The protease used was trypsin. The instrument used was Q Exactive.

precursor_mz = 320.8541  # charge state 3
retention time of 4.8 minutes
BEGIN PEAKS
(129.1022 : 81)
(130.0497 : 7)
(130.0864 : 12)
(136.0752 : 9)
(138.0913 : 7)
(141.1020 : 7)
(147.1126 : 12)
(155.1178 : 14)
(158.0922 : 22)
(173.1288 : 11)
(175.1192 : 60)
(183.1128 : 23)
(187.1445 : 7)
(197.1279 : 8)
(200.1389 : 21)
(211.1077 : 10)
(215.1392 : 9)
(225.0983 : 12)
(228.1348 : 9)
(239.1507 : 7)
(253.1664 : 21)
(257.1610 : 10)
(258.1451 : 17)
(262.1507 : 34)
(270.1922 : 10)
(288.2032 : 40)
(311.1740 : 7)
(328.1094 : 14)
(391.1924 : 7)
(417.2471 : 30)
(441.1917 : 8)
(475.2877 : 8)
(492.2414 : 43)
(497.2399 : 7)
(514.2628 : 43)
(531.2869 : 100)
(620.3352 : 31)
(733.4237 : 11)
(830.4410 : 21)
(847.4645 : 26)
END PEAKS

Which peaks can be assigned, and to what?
{"175.1192": "y1", "492.2414": "y4", "262.1507": "y2", "620.3352": "y5", "847.4645": "y7", "158.0922": "y1-NH3", "200.1389": "a2", "830.4410": "y7-NH3", "733.4237": "y6", "211.1077": "b2-NH3", "228.1348": "b2", "391.1924": "y3"}

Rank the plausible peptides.
#1 LNLKTESR, secure, 99%

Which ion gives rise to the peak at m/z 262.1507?
The peak at m/z 262.1507 belongs to y2, i.e. the last 2 residues (SR), charge 1+.

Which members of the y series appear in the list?
y1, y2, y3, y4, y5, y6 and y7.